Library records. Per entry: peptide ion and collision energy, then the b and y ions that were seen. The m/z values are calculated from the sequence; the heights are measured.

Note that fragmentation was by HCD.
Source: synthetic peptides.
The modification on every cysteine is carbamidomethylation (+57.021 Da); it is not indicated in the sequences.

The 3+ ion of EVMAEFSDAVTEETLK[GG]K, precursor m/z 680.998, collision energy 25
147.113=19 (y1)
229.118=45 (b2)
360.159=10 (b3)
389.251=17 (y2)
481.761=13 (y7²⁺)
502.335=12 (y3)
531.295=9 (y8²⁺)
560.238=7 (b5)
566.814=4 (y9²⁺)
603.382=21 (y4)
624.328=11 (y10²⁺)
667.844=17 (y11²⁺)
732.425=34 (y5)
741.378=61 (y12²⁺)
805.899=67 (y13²⁺)
841.418=65 (y14²⁺)
861.468=36 (y6)
906.938=72 (y15²⁺)
962.515=100 (y7)
980.403=10 (b9)
1061.584=32 (y8)
1132.621=8 (y9)
1247.648=10 (y10)
1334.680=12 (y11)

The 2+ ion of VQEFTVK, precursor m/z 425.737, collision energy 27
147.113=13 (y1)
228.134=28 (b2)
246.181=12 (y2)
347.229=15 (y3)
357.177=4 (b3)
376.203=7 (y6²⁺)
494.297=19 (y4)
623.340=100 (y5)
751.398=70 (y6)

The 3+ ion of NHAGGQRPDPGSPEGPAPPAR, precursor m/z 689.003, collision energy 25
252.109=42 (b2)
323.146=17 (b3)
446.238=17 (y9²⁺)
467.218=58 (b9²⁺)
587.771=17 (b12²⁺)
665.373=8 (y7)
871.932=58 (y18²⁺)
891.468=8 (y9)
907.451=100 (y19²⁺)
1132.575=33 (y12)

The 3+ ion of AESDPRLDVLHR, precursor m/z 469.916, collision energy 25
175.119=1 (y1)
201.087=17 (b2)
403.146=3 (b4)
503.301=100 (y8²⁺)
524.330=1 (y4)
560.815=2 (y9²⁺)
604.331=43 (y10²⁺)
668.852=9 (y11²⁺)

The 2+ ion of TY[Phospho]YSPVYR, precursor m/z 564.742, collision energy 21
175.119=7 (y1)
338.182=7 (y2)
345.085=89 (b2)
508.148=24 (b3)
534.303=49 (y4)
595.180=22 (b4)
621.336=36 (y5)
784.399=100 (y6)
791.301=4 (b6)
954.365=3 (b7)
1027.428=11 (y7)

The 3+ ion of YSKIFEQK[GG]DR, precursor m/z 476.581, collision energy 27
175.119=8 (y1)
251.103=8 (b2)
266.646=2 (y3²⁺)
290.146=21 (y2)
330.675=3 (y4²⁺)
379.198=4 (b3)
384.700=4 (b6²⁺)
395.196=2 (y5²⁺)
448.729=2 (b7²⁺)
468.730=5 (y6²⁺)
492.282=6 (b4)
525.272=4 (y7²⁺)
532.284=37 (y3)
569.798=2 (b8²⁺)
589.320=35 (y8²⁺)
632.836=100 (y9²⁺)
639.350=6 (b5)
660.342=24 (y4)
768.393=7 (b6)
789.385=10 (y5)
896.451=2 (b7)
936.453=16 (y6)
1049.537=8 (y7)

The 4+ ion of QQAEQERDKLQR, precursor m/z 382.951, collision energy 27
175.119=16 (y1)
208.634=11 (y3²⁺)
257.124=2 (b2)
272.500=6 (y6³⁺)
272.682=8 (y4²⁺)
303.178=47 (y2)
315.514=9 (y7³⁺)
330.195=2 (y5²⁺)
358.200=27 (y8³⁺)
401.214=27 (y9³⁺)
408.246=20 (y6²⁺)
416.262=34 (y3)
424.893=100 (y10³⁺)
452.229=4 (b11³⁺)
467.580=1 (y11³⁺)
472.767=38 (y7²⁺)
536.797=89 (y8²⁺)
544.357=7 (y4)
601.318=44 (y9²⁺)
636.836=14 (y10²⁺)
659.383=3 (y5)

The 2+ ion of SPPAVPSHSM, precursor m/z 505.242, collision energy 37
150.058=3 (y1)
185.092=38 (b2)
237.090=8 (y2)
282.145=7 (b3)
353.182=9 (b4)
374.149=30 (y3)
387.201=6 (b8²⁺)
413.200=6 (y8²⁺)
452.250=6 (b5)
461.181=9 (y4)
461.726=9 (y9²⁺)
549.303=4 (b6)
558.234=100 (y5)
657.302=15 (y6)
728.340=7 (y7)
825.392=36 (y8)

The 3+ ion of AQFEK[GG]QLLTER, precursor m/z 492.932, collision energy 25
175.119=8 (y1)
200.103=60 (b2)
203.108=1 (y3²⁺)
259.650=5 (y4²⁺)
304.162=9 (y2)
316.192=2 (y5²⁺)
347.171=8 (b3)
359.680=6 (b5²⁺)
380.222=1 (y6²⁺)
405.209=81 (y3)
423.709=7 (b6²⁺)
476.214=7 (b4)
480.251=7 (b7²⁺)
501.291=24 (y7²⁺)
518.293=99 (y4)
536.793=1 (b8²⁺)
565.812=9 (y8²⁺)
587.317=1 (b9²⁺)
631.377=49 (y5)
639.346=100 (y9²⁺)
703.375=2 (y10²⁺)
718.352=4 (b5)
759.436=17 (y6)
846.410=12 (b6)
959.495=6 (b7)
1001.574=5 (y7)

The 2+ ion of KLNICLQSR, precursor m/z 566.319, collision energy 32
175.119=27 (y1)
242.186=14 (b2)
262.151=8 (y2)
356.229=7 (b3)
390.210=10 (y3)
469.313=7 (b4)
502.271=5 (y8²⁺)
503.294=20 (y4)
663.324=59 (y5)
776.408=31 (y6)
890.451=100 (y7)
1003.535=58 (y8)

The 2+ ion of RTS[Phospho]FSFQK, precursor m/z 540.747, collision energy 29
147.113=100 (y1)
275.171=31 (y2)
330.131=5 (b5²⁺)
412.173=3 (y6²⁺)
422.240=20 (y3)
425.154=8 (b3)
509.272=13 (y4)
572.223=7 (b4)
656.340=29 (y5)
659.255=34 (b5)
806.323=27 (b6)
823.339=15 (y6)
934.382=53 (b7)

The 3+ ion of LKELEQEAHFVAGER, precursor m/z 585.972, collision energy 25
175.119=6 (y1)
242.186=18 (b2)
361.183=2 (y3)
371.229=7 (b3)
408.212=4 (y7²⁺)
432.220=6 (y4)
443.730=8 (y8²⁺)
484.313=2 (b4)
531.289=10 (y5)
539.780=11 (b9²⁺)
572.281=13 (y10²⁺)
613.314=4 (b10²⁺)
636.802=11 (y11²⁺)
662.848=2 (b11²⁺)
678.357=15 (y6)
693.344=27 (y12²⁺)
698.367=2 (b12²⁺)
757.865=100 (y13²⁺)
791.399=4 (b14²⁺)
815.416=6 (y7)
821.913=6 (y14²⁺)
870.457=4 (b7)
886.453=4 (y8)
941.494=3 (b8)